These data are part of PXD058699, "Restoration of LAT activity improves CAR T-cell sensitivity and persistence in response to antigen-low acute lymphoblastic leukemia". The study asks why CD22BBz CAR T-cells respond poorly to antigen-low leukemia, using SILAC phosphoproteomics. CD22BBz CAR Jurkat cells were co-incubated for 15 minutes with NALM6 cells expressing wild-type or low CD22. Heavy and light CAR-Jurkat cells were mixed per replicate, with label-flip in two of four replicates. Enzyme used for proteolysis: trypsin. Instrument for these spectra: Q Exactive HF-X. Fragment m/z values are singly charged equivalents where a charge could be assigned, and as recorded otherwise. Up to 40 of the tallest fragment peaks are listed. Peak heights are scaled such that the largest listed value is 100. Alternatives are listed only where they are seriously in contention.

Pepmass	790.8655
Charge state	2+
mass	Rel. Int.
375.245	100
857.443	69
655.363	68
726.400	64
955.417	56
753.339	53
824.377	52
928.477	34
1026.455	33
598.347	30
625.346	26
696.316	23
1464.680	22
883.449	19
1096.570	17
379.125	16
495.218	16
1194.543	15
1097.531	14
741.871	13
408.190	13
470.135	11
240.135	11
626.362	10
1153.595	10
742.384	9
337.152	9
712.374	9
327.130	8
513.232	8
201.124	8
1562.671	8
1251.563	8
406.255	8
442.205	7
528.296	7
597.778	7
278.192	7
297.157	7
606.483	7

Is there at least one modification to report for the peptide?
Yes (phosphorylation on S13 and a heavy SILAC label on R16).

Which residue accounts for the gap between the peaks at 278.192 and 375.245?
The step is 97.053; proline (P) has residue mass 97.053 and matches it.

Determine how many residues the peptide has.
16 residues.

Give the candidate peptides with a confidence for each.
LSEGPAAMAGPGS[Phospho]PPR[Label:13C(6)] [near certain]

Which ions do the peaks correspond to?
m/z 375.245: y3
m/z 857.443: y9-H3PO4
m/z 655.363: y7-H3PO4
m/z 726.400: y8-H3PO4
m/z 955.417: y9
m/z 753.339: y7
m/z 824.377: y8
m/z 928.477: y10-H3PO4
m/z 1026.455: y10
m/z 598.347: y6-H3PO4
m/z 696.316: y6
m/z 1096.570: y12-H3PO4
m/z 1194.543: y12
m/z 741.871: precursor-H3PO4 2+
m/z 240.135: int PAA
m/z 1153.595: y13-H3PO4
m/z 201.124: b2
m/z 1251.563: y13
m/z 597.778: y12 2+
m/z 278.192: y2
m/z 297.157: int GPAA